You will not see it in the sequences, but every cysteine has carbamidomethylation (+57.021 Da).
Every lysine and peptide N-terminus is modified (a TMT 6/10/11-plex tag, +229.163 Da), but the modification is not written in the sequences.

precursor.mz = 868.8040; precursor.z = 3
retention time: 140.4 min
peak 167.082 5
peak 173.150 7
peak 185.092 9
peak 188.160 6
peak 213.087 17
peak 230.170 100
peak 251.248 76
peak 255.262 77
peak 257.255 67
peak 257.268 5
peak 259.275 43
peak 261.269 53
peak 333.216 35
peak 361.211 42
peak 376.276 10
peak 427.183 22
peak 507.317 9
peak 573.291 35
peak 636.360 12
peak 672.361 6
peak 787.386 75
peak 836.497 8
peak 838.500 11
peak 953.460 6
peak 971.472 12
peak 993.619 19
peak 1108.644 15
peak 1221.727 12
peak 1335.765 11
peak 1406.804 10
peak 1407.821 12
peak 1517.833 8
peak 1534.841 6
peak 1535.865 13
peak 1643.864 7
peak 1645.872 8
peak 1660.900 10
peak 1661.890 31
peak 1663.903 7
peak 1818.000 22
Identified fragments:
  376.276 y1
  507.317 y2
  636.360 y3
  993.619 y4
  1108.644 y5
  1221.727 y6
  1335.765 y7
  1406.804 y8
  361.211 b1
  573.291 b3
  672.361 b4
  787.386 b5
  971.472 b7
  1517.833 y9-NH3
  953.460 b7-H2O
  333.216 a1
  427.183 int(PDVD)
  230.170 cleaved tag
Top hit: MPDVDPSVQANLDKEMK
Posterior probability: 0.99
Formula: C104[13C]12H193N24[15N]3O35S2
Theoretical neutral mass: 2603.3907 Da
Error: -0.2 ppm
Cleavages seen: 13 of 16
Precursor neutral mass: 2603.390 Da
Order not shown by the fragments: P2-D3, P6-S7, V8-Q9

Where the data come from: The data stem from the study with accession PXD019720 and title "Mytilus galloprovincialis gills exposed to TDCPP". Organism of origin: Mytilus galloprovincialis. Conditions of this sample: run type: fraction series; material: gills; mixed conditions: control, solvent control (acetone) and TDCPP 10 µg/L at 7 and 28 days; extract: high pH reversed-phase peptide fraction; fraction: fraction 4. The proteins had been digested by trypsin. Spectrometer: LTQ Orbitrap Elite.